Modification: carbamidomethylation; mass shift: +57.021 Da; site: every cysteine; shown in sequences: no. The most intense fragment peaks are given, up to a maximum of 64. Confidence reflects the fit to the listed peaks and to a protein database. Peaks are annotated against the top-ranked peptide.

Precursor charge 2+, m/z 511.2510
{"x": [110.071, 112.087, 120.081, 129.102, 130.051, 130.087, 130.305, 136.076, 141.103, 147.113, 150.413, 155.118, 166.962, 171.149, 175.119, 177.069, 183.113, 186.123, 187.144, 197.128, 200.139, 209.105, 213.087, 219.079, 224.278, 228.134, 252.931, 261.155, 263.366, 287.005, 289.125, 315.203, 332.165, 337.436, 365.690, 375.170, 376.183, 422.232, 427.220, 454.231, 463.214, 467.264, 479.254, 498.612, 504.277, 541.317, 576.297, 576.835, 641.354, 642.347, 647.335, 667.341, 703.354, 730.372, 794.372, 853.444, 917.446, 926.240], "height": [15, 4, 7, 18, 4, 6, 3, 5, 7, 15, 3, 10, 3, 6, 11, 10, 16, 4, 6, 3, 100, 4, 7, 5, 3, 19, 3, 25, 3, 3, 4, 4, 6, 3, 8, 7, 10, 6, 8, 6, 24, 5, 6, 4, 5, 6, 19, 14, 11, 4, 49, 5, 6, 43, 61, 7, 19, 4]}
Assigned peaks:
y(1)-H2O+ 129.102
y(1)-NH3+ 130.087
y(1)+ 147.113
y(2)-H2O+ 186.123
a(2)+ 200.139
internal M[Oxidation]A 219.079
b(2)+ 228.134
y(3)+ 261.155
internal IM[Oxidation]A 332.165
b(3)+ 375.170
y(4)+ 376.183
y(9)-CH4SO++ 422.232
y(9)++ 454.231
y(5)+ 463.214
precursor-CH4SO++ 479.254
y(6)+ 576.297
y(7)+ 647.335
y(8)-CH4SO+ 730.372
y(8)+ 794.372
Likeliest peptide: NIM[Oxidation]ALSDGGK (prob. 99%)
Modifications: oxidation on M3 | Chemical formula: C41H72N12O16S | Precursor error: -3.5 ppm | Intensity explained: 63% | Bonds covered: 8 of 9

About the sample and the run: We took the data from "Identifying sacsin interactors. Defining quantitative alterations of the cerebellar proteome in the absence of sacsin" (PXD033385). Species in the dataset: Homo sapiens and Mus musculus. The digesting enzyme was trypsin. Fragment ions were generated by HCD.